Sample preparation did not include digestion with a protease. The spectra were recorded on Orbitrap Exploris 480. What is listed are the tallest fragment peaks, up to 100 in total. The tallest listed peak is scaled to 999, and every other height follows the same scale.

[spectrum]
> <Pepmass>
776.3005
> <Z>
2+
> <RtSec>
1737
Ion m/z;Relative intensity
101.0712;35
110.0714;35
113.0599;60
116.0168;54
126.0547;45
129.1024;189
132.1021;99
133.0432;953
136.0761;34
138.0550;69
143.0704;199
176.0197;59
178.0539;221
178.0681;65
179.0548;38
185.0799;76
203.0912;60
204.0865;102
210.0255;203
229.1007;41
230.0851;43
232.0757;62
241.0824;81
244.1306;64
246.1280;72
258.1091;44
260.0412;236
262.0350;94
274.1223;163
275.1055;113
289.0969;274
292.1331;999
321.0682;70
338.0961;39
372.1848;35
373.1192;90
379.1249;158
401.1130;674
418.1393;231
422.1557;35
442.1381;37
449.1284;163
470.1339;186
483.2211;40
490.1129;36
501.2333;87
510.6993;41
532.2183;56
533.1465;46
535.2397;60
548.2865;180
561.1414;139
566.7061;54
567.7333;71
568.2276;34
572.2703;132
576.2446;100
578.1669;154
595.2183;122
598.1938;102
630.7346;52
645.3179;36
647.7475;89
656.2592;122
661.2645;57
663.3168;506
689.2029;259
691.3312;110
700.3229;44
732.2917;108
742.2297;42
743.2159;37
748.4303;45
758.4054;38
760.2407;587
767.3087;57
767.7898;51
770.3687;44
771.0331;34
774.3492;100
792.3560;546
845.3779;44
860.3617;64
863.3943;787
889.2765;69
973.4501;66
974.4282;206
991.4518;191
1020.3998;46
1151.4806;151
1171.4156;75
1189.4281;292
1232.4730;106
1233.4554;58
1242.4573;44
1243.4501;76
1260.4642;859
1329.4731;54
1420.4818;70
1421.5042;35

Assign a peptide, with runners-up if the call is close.
  [Gln->pyro-Glu]-QEC[Carbamidomethyl]C[Carbamidomethyl]QAEDKGAC[Carbamidomethyl]L (0.99)

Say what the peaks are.
* 101.0712 = Imm-Q
* 132.1021 = y1
* 133.0432 = Imm-C(cam)
* 232.0757 = int. AC[Carbamidomethyl]
* 241.0824 = b2
* 244.1306 = int. DK
* 274.1223 = y2-H2O
* 289.0969 = int. C[Carbamidomethyl]Q
* 292.1331 = y2
* 321.0682 = int. C[Carbamidomethyl]C[Carbamidomethyl]
* 373.1192 = a3
* 401.1130 = b3
* 449.1284 = int. C[Carbamidomethyl]C[Carbamidomethyl]Q
* 533.1465 = a4
* 548.2865 = y5
* 561.1414 = b4
* 566.7061 = b9 2+
* 567.7333 = y10-NH3 2+
* 576.2446 = y10 2+
* 578.1669 = int. EC[Carbamidomethyl]C[Carbamidomethyl]Q
* 595.2183 = b10 2+
* 630.7346 = b11 2+
* 647.7475 = y11-NH3 2+
* 656.2592 = y11 2+
* 663.3168 = y6
* 689.2029 = b5
* 742.2297 = b6-H2O
* 743.2159 = b6-NH3
* 760.2407 = b6
* 767.7898 = parent-NH3 2+
* 774.3492 = y7-H2O
* 792.3560 = y7
* 845.3779 = y8-H2O
* 863.3943 = y8
* 889.2765 = b7
* 973.4501 = y9-H2O
* 974.4282 = y9-NH3
* 991.4518 = y9
* 1151.4806 = y10
* 1171.4156 = b10-H2O
* 1189.4281 = b10
* 1232.4730 = a11
* 1242.4573 = b11-H2O
* 1260.4642 = b11
* 1420.4818 = b12

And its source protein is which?
Albumin (ALB, P02769, Bos taurus), residues 189 to 201.

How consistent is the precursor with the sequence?
Referenced to the computed m/z of 776.2973, the error is +4.2 ppm.

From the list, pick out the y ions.
y1, y2, y5, y6, y7, y8, y9, y10 and y11.